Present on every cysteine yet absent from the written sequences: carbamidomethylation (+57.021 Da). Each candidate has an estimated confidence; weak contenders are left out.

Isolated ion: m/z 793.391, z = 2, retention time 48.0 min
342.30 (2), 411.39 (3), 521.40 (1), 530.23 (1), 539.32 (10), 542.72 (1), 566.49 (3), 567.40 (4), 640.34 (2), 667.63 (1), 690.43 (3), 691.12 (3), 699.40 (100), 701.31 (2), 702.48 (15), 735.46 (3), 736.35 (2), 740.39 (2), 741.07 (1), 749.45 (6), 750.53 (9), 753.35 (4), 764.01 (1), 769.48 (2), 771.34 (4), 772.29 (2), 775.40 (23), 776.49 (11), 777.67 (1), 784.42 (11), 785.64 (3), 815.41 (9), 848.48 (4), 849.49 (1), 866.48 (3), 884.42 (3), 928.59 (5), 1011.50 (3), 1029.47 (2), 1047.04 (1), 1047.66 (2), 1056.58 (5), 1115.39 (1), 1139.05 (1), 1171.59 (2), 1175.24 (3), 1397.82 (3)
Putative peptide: STPEDQILYQTER(+6.02)
Estimated confidence: very strong
Molecular formula: C61[13C]6H106N18O26 | Bonds covered: 8 of 12 | Protein: Malectin (Mlec, Q6ZQI3) | Species: Mus musculus | Neutral mass: 1584.767 Da
Peak annotations:
342.30 2 n/a
411.39 3 y3
521.40 1 n/a
530.23 1 b5
539.32 10 y4
542.72 1 n/a
566.49 3 n/a
567.40 4 n/a
640.34 2 n/a
667.63 1 n/a
690.43 3 y11-H2O 2+
691.12 3 n/a
699.40 100 y11 2+
701.31 2 n/a
702.48 15 y5
735.46 3 n/a
736.35 2 n/a
740.39 2 n/a
741.07 1 n/a
749.45 6 n/a
750.53 9 n/a
753.35 4 b7-H2O
764.01 1 n/a
769.48 2 n/a
771.34 4 b7
772.29 2 b7 isotope
775.40 23 n/a
776.49 11 n/a
777.67 1 n/a
784.42 11 precursor-H2O 2+
785.64 3 n/a
815.41 9 y6
848.48 4 n/a
849.49 1 n/a
866.48 3 b8-H2O
884.42 3 b8
928.59 5 y7
1011.50 3 n/a
1029.47 2 b9-H2O
1047.04 1 n/a
1047.66 2 b9
1056.58 5 y8
1115.39 1 n/a
1139.05 1 n/a
1171.59 2 y9
1175.24 3 n/a
1397.82 3 y11

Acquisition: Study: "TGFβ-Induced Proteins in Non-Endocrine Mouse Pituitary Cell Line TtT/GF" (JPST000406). Sample: Mus musculus. Recorded for this sample: strain: TtT/GF; material: cultured cells; silac mix: vehicle (light) and TGFβ (heavy); fraction: fraction 2. Protease used: trypsin. Instrument used: LTQ Orbitrap. Fragments were measured at unit resolution, so match them within 0.5 m/z.